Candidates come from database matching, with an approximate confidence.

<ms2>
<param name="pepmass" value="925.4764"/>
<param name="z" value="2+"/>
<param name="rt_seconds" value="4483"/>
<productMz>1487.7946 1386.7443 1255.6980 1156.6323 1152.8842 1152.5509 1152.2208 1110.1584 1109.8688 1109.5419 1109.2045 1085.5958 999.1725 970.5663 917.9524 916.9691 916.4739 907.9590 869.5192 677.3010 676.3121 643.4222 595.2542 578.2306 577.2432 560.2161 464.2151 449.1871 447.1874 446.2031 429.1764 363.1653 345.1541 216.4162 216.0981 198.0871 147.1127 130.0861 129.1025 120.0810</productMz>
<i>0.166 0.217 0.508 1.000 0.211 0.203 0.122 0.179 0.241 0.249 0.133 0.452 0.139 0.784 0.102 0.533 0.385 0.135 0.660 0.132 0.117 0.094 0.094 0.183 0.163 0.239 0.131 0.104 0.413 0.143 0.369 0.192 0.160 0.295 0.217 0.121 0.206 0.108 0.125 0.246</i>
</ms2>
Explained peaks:
mz,ion
120.08,imm F
129.10,y(1)-H2O
130.09,y(1)-NH3
147.11,y(1)
198.09,b(2)-H2O
216.10,b(2)
345.15,b(3)-H2O
363.17,b(3)
446.20,b(4)-H2O
447.19,b(4)-NH3
464.22,b(4)
577.24,b(5)-H2O
578.23,b(5)-NH3
595.25,b(5)
643.42,y(5)
676.31,b(6)-H2O
677.30,b(6)-NH3
869.52,y(7)
916.47,parent-H2O++
916.97,parent-NH3++
970.57,y(8)
1085.60,y(9)
1156.63,y(10)
1255.70,y(11)
1386.74,y(12)
1487.79,y(13)
Best match: QSFTMVADTPENLRLK (very strong)
Precursor error: -1.2 ppm | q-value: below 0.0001 | Protein: LIM and SH3 domain protein 1 (Lasp1, Q61792) | Residues: 60-75 | Residues whose order the peaks leave open: Q1-S2, P10-E11, N12-L15

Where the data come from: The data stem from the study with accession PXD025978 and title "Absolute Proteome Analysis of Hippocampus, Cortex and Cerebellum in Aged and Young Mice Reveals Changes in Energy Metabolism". The analysed material came from Mus musculus. Experimental condition: strain: C57BL/10J; extract: SDS lysate, MED FASP LysC and trypsin digest. Protein digestion was performed with trypsin. The instrument in this experiment was Q Exactive HF; ions were fragmented by HCD.